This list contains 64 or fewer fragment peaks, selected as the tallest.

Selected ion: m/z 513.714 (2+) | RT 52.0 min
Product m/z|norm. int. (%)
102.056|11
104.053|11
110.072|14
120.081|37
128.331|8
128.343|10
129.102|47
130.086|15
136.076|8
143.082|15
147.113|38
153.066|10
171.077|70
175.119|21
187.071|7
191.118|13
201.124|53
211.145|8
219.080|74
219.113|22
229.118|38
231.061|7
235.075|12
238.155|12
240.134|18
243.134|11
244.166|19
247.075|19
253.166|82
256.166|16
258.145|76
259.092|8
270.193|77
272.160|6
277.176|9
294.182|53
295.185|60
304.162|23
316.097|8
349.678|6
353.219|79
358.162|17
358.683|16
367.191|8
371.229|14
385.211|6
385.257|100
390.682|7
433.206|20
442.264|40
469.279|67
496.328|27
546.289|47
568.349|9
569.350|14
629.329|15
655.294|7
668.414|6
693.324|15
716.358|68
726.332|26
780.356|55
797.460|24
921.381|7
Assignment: DMSM(+15.99)LEER
Match confidence: very high, 99%
PTMs: oxidation on M4
Elemental formula: C39H67N11O17S2
Monoisotopic mass: 1025.4158 Da
Matched intensity: 23%
Bonds covered: 6 of 7
Observed mass: 1025.413 Da
Fragment annotation: 102.056 is imm. E | 104.053 is imm. M | 175.119 is y1 | 219.080 is a2 | 247.075 is b2 | 304.162 is y2 | 316.097 is b3-H2O | 358.683 is y6-CH4SO++ | 390.682 is y6++ | 433.206 is y3 | 546.289 is y4 | 629.329 is y5-CH4SO | 693.324 is y5 | 716.358 is y6-CH4SO | 780.356 is y6

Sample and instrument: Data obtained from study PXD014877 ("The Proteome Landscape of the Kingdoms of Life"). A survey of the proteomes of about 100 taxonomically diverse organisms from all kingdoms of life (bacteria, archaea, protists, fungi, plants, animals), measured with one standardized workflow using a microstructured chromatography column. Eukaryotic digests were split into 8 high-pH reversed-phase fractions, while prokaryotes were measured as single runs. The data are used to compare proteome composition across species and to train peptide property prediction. Recorded for this sample: organism: Gallus gallus; fraction: high-pH fraction 7. enzyme=trypsin. Acquired on Q Exactive with HCD.